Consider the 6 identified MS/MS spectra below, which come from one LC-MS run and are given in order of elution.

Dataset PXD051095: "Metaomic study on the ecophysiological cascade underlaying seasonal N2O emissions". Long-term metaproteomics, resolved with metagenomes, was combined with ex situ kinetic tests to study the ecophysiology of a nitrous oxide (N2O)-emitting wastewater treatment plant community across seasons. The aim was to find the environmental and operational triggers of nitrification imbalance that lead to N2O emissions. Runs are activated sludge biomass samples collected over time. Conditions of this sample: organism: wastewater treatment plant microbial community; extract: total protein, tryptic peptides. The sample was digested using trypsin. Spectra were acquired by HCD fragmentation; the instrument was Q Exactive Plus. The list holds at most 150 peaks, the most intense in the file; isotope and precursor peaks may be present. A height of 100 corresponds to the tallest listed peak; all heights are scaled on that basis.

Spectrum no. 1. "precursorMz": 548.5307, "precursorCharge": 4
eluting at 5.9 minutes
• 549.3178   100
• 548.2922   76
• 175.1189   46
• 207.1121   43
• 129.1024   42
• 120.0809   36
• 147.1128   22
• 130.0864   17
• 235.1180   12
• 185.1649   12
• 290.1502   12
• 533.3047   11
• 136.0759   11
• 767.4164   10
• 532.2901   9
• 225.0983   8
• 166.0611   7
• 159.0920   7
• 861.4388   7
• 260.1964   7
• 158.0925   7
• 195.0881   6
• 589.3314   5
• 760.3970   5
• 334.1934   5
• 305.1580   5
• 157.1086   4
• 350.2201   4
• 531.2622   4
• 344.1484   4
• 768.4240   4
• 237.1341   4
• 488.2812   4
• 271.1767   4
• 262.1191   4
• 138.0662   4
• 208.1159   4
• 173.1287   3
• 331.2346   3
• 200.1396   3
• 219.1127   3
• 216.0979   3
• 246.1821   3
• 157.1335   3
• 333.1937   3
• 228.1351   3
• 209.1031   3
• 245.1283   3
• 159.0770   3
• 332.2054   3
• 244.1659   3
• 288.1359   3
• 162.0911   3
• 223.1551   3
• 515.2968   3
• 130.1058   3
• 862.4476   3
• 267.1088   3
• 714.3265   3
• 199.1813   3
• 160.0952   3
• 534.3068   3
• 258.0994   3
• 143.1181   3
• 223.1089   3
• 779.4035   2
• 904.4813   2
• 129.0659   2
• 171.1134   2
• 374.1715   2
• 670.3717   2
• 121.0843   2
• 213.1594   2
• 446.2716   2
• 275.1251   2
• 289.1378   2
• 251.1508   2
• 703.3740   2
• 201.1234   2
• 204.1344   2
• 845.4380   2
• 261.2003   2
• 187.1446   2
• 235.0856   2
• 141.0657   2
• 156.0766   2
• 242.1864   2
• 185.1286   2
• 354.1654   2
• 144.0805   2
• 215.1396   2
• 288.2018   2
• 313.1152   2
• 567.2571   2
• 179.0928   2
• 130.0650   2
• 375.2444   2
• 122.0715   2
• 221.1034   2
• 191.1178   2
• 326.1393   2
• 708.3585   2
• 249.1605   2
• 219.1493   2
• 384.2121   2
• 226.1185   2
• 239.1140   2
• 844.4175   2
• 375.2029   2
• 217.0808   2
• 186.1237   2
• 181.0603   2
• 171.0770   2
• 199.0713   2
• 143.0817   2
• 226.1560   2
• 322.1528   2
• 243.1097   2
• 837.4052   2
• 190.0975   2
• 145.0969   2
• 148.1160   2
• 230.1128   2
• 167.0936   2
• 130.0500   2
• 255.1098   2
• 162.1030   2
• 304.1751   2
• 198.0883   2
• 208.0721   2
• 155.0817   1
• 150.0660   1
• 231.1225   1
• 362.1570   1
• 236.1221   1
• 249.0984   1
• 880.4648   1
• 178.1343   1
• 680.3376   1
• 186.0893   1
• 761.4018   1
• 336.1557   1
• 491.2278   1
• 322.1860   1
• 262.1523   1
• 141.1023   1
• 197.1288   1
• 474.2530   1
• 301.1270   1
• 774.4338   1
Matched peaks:
- 175.12: y1
- 288.20: y2
- 446.27: y4
- 533.30: y5
- 670.37: y6
- 767.42: y7
- 384.21: y7++
- 904.48: y8
- 213.16: b2
- 350.22: b3
- 680.34: b7
- 779.40: b8
- 157.11: y1-H2O
- 158.09: y1-NH3
- 271.18: y2-NH3
- 186.12: y3-H2O++
- 515.30: y5-H2O
- 375.20: y7-H2O++
- 332.21: b3-H2O
- 185.16: a2
- 322.15: int. PHS
- 344.15: int. HSH-H2O
- 362.16: int. HSH
- 120.08: immonium F
- 121.08: immonium F isotope
- 534.31: y5 isotope
- 768.42: y7 isotope
Putative peptide: LVHGGSEVFHSHHPHSGTIR
Match confidence: 0.99
Theoretical neutral mass: 2190.0831 Da
Backbone bonds with an ion: 11 of 19
Neutral mass: 2190.094 Da

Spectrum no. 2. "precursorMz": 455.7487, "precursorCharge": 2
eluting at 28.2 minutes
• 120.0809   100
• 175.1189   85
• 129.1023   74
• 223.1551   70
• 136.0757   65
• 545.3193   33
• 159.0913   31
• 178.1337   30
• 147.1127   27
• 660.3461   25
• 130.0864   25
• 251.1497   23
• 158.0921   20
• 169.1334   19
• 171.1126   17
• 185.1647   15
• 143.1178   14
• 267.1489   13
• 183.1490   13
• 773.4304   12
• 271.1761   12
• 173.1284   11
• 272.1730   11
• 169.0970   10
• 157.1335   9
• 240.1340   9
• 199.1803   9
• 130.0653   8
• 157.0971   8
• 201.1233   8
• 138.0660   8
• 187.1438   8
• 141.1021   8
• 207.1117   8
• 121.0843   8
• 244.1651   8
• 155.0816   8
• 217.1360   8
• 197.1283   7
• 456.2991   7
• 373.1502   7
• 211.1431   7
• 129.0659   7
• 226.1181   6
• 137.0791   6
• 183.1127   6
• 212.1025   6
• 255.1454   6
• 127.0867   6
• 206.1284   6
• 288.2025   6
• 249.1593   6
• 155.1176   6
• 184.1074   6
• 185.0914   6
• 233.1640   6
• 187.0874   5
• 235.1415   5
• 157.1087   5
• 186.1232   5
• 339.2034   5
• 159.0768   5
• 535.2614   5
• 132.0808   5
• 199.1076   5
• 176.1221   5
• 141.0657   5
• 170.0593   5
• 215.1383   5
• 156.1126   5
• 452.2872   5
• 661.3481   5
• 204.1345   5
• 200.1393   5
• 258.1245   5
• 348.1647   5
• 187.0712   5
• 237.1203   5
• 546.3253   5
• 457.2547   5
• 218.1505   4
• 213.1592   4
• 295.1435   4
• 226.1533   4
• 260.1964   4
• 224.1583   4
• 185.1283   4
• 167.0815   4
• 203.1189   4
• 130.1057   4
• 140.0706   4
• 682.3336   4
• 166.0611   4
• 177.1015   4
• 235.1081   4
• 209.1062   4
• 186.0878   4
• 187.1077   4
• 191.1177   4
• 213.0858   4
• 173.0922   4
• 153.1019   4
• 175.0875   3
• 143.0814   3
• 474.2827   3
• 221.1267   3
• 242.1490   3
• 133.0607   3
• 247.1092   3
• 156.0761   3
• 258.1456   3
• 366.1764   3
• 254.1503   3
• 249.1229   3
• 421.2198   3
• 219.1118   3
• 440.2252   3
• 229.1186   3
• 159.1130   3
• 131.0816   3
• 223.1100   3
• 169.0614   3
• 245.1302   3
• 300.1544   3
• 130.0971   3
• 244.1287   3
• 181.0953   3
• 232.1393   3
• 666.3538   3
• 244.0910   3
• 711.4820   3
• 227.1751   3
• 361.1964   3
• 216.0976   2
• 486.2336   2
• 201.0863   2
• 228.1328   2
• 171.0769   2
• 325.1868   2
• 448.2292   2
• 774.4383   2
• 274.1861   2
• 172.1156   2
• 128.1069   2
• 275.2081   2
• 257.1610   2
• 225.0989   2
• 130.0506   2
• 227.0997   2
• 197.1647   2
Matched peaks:
- 175.12: y1
- 288.20: y2
- 474.28: y3
- 545.32: y4
- 660.35: y5
- 773.43: y6
- 251.15: b2
- 366.18: b3
- 219.11: b4++
- 157.11: y1-H2O
- 158.09: y1-NH3
- 271.18: y2-NH3
- 348.16: b3-H2O
- 223.16: a2
- 300.15: int. IDA
- 373.15: int. DAW
- 486.23: int. IDAW
- 159.09: immonium W
- 176.12: y1 isotope
- 224.16: a2 isotope
- 546.33: y4 isotope
- 661.35: y5 isotope
- 774.44: y6 isotope
Putative peptide: HIDAWLR
Match confidence: 0.99
Theoretical neutral mass: 909.4821 Da
Backbone bonds with an ion: 6 of 6
Neutral mass: 909.483 Da

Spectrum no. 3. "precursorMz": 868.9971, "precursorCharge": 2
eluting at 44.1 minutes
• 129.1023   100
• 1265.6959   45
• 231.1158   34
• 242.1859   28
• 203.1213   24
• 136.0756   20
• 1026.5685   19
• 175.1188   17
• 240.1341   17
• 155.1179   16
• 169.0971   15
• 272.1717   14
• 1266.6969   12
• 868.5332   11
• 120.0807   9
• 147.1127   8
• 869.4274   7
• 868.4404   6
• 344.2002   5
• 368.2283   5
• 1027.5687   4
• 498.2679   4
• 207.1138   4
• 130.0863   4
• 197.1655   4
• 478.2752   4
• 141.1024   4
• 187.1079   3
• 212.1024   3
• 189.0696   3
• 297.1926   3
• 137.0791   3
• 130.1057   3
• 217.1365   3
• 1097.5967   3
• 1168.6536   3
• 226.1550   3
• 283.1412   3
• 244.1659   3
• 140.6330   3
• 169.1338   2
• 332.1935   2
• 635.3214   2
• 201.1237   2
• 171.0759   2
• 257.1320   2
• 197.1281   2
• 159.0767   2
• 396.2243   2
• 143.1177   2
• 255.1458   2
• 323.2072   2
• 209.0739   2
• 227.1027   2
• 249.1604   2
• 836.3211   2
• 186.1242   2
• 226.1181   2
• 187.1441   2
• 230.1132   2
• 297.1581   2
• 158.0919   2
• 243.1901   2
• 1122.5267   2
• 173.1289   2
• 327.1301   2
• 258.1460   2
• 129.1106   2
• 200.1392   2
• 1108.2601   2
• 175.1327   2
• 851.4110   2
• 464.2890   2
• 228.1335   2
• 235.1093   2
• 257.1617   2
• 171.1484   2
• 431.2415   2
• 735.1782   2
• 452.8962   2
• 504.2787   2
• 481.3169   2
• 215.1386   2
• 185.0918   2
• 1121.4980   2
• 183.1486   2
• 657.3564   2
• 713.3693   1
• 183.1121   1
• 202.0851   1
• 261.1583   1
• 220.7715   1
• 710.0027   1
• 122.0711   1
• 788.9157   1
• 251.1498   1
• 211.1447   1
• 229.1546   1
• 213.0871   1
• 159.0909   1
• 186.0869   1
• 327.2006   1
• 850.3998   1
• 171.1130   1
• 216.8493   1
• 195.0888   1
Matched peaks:
- 175.12: y1
- 1026.57: y12
- 1097.60: y13
- 1168.65: y14
- 1265.70: y15
- 231.12: b2
- 344.20: b3
- 158.09: y1-NH3
- 203.12: a2
- 186.09: int. AGG
- 226.12: int. APG
- 240.13: int. PAA
- 258.15: int. TGV
- 297.16: int. AAPG
- 297.19: int. KPA
- 368.23: int. KPAA
- 1027.57: y12 isotope
- 1266.70: y15 isotope
Putative peptide: VMLKPAAPGTGVIAGGAAR
Match confidence: 0.90
Theoretical neutral mass: 1735.9767 Da
Backbone bonds with an ion: 7 of 18
Neutral mass: 1735.980 Da

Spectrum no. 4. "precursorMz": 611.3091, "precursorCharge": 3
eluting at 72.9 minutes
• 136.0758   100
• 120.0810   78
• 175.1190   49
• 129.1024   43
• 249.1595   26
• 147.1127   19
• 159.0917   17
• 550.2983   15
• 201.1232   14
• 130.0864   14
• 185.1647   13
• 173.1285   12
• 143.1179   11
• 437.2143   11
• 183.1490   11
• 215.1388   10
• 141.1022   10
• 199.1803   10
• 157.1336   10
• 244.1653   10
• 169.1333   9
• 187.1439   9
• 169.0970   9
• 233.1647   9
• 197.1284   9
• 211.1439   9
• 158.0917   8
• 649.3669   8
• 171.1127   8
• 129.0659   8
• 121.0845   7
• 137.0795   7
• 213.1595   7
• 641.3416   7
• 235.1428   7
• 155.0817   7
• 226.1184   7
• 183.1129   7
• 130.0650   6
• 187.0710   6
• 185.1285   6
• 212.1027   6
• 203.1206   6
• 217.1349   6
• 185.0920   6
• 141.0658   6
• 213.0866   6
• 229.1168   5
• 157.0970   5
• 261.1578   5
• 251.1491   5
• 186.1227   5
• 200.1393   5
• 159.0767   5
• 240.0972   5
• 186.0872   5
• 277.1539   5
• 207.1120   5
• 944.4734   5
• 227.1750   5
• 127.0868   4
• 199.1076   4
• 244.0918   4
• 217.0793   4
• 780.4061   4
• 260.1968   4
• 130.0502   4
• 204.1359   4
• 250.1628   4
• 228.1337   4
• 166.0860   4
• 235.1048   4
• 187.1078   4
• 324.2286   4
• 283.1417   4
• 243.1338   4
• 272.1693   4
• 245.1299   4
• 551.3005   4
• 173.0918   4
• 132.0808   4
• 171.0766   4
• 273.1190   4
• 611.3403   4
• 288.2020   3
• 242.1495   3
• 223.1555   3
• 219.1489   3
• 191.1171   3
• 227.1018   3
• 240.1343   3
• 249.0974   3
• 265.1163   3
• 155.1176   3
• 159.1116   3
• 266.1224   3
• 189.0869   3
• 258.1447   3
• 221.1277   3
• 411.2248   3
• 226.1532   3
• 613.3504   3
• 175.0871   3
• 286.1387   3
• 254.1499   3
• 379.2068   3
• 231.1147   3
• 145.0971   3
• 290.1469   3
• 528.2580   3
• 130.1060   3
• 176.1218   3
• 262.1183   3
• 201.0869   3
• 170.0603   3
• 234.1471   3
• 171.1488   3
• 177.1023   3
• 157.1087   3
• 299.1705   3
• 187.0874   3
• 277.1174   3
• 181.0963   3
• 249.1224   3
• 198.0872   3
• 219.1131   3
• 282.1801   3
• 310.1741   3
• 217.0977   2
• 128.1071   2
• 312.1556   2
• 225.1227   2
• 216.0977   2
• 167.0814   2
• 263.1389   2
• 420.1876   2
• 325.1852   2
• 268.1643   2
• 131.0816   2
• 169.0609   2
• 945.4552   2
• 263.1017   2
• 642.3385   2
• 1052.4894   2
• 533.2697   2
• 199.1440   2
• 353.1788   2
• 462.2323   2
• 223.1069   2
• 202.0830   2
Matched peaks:
- 175.12: y1
- 290.15: y2
- 437.21: y3
- 219.11: y3++
- 550.30: y4
- 649.37: y5
- 325.19: y5++
- 780.41: y6
- 263.14: b2
- 528.26: b4
- 641.34: b5
- 157.11: y1-H2O
- 158.09: y1-NH3
- 273.12: y2-NH3
- 420.19: y3-NH3
- 533.27: y4-NH3
- 245.13: b2-H2O
- 235.14: a2
- 186.09: int. AGG
- 226.12: int. PAG
- 244.09: int. GGE
- 282.18: int. LPA
- 283.14: int. PAGG
- 379.21: int. QHL
- 120.08: immonium F
- 136.08: immonium Y
- 121.08: immonium F isotope
- 137.08: immonium Y isotope
- 176.12: y1 isotope
- 551.30: y4 isotope
Putative peptide: YVQHLPAGGEMVLFDR
Match confidence: 0.90
Theoretical neutral mass: 1830.9087 Da
Backbone bonds with an ion: 9 of 15
Neutral mass: 1830.905 Da

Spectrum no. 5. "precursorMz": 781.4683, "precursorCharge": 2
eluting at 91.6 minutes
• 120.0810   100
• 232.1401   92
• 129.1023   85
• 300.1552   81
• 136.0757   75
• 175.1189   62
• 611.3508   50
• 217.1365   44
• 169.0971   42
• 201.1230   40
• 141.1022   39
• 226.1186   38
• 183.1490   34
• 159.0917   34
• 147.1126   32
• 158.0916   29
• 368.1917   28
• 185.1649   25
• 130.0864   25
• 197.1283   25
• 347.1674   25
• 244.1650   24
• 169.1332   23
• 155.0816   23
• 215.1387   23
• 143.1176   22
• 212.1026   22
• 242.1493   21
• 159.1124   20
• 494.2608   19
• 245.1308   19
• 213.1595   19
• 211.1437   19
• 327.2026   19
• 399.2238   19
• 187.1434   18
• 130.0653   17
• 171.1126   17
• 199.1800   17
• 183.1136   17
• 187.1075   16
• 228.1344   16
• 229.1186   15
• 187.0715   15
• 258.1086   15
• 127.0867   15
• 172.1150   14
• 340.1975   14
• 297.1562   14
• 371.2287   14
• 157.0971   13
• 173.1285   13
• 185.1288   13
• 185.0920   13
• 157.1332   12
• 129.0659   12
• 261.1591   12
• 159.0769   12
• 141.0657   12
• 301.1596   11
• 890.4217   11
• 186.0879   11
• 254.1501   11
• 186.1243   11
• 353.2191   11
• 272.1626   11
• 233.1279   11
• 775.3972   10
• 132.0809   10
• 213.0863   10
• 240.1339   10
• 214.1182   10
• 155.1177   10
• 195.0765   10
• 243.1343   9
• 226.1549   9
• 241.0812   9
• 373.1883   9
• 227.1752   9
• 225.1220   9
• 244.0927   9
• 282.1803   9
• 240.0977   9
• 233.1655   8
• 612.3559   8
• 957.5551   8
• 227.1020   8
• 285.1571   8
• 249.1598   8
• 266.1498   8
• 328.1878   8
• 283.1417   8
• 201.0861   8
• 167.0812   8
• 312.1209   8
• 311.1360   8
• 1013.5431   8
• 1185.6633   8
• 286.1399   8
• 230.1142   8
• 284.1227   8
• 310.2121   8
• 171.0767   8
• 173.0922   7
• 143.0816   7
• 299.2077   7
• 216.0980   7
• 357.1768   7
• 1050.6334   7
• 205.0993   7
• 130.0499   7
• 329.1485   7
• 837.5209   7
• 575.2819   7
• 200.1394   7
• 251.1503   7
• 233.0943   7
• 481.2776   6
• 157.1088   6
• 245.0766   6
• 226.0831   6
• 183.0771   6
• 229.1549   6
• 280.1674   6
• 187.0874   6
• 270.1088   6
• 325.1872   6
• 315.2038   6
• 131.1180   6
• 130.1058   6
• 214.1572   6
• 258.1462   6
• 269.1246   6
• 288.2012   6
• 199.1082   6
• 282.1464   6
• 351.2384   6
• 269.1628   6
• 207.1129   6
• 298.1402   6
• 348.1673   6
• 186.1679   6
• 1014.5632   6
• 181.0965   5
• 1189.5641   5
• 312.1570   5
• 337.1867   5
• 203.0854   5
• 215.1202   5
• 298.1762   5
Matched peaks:
- 147.11: y1
- 244.17: y2
- 315.20: y3
- 611.35: y7
- 837.52: y9
- 1050.63: y12
- 187.07: b2
- 300.16: b3
- 399.22: b4
- 129.10: y1-H2O
- 130.09: y1-NH3
- 226.15: y2-H2O
- 298.18: y3-NH3
- 282.15: b3-H2O
- 159.08: a2
- 272.16: a3
- 371.23: a4
- 301.16: b3 isotope
- 612.36: y7 isotope
Putative peptide: ADLVIGGVLIPGAAAPK
Match confidence: 0.90
Theoretical neutral mass: 1560.9239 Da
Backbone bonds with an ion: 9 of 16
Neutral mass: 1560.922 Da

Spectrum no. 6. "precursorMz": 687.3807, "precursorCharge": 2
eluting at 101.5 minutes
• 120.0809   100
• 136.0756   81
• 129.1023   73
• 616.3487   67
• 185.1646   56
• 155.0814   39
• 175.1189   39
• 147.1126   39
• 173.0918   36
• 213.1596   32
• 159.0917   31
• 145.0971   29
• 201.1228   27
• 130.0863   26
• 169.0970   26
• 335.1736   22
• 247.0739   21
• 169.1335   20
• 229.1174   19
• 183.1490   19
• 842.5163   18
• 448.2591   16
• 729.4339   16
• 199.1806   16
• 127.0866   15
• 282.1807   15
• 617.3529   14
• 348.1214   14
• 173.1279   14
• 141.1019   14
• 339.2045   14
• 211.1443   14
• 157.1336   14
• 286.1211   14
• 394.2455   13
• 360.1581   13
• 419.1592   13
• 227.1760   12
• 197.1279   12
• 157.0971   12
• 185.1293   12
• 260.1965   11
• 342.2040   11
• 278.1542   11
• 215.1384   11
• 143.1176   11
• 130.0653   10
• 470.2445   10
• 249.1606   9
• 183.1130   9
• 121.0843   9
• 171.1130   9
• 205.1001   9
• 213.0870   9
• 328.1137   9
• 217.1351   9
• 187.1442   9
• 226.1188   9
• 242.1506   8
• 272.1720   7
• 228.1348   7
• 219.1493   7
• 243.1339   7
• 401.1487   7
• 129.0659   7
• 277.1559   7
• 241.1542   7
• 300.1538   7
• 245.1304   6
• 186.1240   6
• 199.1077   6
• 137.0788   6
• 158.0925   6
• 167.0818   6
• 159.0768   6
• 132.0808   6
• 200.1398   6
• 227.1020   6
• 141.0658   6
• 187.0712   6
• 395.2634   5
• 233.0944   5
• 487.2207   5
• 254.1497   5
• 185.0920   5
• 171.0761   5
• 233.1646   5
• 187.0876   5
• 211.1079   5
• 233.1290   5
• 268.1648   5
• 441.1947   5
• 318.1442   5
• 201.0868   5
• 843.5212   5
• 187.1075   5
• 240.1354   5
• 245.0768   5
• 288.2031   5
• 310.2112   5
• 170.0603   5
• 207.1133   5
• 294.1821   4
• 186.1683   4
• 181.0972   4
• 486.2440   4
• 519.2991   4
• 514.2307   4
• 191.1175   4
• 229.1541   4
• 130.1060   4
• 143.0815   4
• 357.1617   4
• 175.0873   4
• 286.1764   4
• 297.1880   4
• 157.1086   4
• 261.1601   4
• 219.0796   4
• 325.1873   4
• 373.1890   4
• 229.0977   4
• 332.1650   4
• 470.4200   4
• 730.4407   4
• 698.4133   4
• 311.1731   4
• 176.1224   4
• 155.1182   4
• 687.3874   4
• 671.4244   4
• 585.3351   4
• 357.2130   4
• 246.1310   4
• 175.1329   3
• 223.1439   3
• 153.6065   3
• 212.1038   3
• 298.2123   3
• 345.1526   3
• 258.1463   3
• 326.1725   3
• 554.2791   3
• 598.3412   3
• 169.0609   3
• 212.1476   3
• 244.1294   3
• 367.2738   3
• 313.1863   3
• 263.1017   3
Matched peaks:
- 147.11: y1
- 278.15: y2
- 335.17: y3
- 448.26: y4
- 519.30: y5
- 616.35: y6
- 729.43: y7
- 842.52: y8
- 173.09: b2
- 419.16: b4
- 129.10: y1-H2O
- 130.09: y1-NH3
- 318.14: y3-NH3
- 155.08: b2-H2O
- 286.12: b3-H2O
- 401.15: b4-H2O
- 514.23: b5-H2O
- 145.10: a2
- 242.15: int. ALG
- 282.18: int. LPA
- 339.20: int. PALG
- 342.20: int. DIL
- 348.12: int. TMD
- 360.16: int. MDI
- 373.19: int. ALGM
- 395.26: int. LLPA
- 470.24: int. PALGM
- 130.11: y1-H2O isotope
- 617.35: y6 isotope
- 730.44: y7 isotope
- 843.52: y8 isotope
Putative peptide: ATMDILLPALGMK
Match confidence: 0.99
Theoretical neutral mass: 1372.7458 Da
Backbone bonds with an ion: 10 of 12
Neutral mass: 1372.747 Da